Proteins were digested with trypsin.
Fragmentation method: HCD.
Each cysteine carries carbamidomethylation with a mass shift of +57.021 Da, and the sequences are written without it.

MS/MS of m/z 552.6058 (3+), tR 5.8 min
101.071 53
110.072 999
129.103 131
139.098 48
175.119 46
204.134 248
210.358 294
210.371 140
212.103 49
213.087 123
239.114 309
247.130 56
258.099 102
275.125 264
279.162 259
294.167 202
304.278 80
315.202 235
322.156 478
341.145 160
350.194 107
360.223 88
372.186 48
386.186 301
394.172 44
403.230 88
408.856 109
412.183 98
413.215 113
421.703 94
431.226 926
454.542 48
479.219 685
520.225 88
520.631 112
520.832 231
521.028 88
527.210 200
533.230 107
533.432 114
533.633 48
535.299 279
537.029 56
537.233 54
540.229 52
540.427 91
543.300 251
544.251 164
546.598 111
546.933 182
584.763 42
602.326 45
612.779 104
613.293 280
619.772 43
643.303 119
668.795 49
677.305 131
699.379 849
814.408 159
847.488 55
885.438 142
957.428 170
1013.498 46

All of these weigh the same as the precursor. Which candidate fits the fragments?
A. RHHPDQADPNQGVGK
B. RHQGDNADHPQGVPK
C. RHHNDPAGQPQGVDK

Which one? A, RHHPDQADPNQGVGK.

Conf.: very strong, 99%
Assigned peaks: y2 at 204.134; y4 at 360.223; y6 at 602.326; y7 at 699.379; y7++ at 350.194; y8 at 814.408; y9 at 885.438; y10 at 1013.498; y12++ at 613.293; b2 at 294.167; b3 at 431.226; b5 at 643.303; b5++ at 322.156; b6++ at 386.186; b7++ at 421.703; b8 at 957.428; b8++ at 479.219; b10++ at 584.763; b12++ at 677.305; y1-H2O at 129.103; b3-H2O at 413.215; b12-NH3++ at 668.795; a3 at 403.230; p-H2O+++ at 546.598; p-NH3+++ at 546.933; internal PN at 212.103; internal PD at 213.087; internal HH-CO at 247.130; internal HH at 275.125; internal PDQ at 341.145; internal PDQA at 412.183; internal PDQAD at 527.210; Imm-Q at 101.071; Imm-H at 110.072